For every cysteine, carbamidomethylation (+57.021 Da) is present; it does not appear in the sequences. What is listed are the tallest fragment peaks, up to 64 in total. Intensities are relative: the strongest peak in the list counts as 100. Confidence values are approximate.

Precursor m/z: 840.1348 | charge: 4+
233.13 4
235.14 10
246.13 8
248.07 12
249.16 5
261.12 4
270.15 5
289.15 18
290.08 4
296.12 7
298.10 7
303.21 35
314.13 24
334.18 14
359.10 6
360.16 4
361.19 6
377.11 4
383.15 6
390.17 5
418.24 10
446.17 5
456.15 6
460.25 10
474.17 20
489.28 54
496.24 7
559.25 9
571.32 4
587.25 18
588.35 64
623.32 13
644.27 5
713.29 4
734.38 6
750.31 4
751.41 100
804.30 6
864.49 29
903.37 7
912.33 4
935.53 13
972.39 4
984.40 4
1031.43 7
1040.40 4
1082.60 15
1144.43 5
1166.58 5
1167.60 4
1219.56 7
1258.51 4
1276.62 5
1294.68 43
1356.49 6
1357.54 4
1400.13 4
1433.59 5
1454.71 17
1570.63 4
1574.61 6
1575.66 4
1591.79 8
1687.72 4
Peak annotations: 303.21 y2, 418.24 y3, 489.28 y4, 588.35 y5, 751.41 y6, 864.49 y7, 935.53 y8, 1082.60 y9, 1294.68 y11, 1454.71 y12, 1219.56 y20(2+), 334.18 b3, 571.32 y5-NH3, 734.38 y6-NH3, 233.13 int(YP-CO), 248.07 int(SC), 261.12 int(YP), 290.08 int(CE), 296.12 int(PES-H2O), 298.10 int(HC), 314.13 int(PES), 359.10 int(ESC-H2O), 360.16 int(PDF), 377.11 int(ESC), 390.17 int(YPE), 474.17 int(PESC), 587.25 int(PESCI), 644.27 int(PESCIG)
Plausible peptides:
- VAYPESCIGCVQCELHCPDFAIYVADRK, probability 90%
Bonds covered: 12 of 27
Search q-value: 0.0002
Order taken from the database: V1-Y3, P4-I8, G9-H16, P18-D19, R27-K28

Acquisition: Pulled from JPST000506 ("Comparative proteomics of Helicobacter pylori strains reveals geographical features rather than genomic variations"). Recorded for this sample: organism: Helicobacter pylori. Digestion enzyme: trypsin.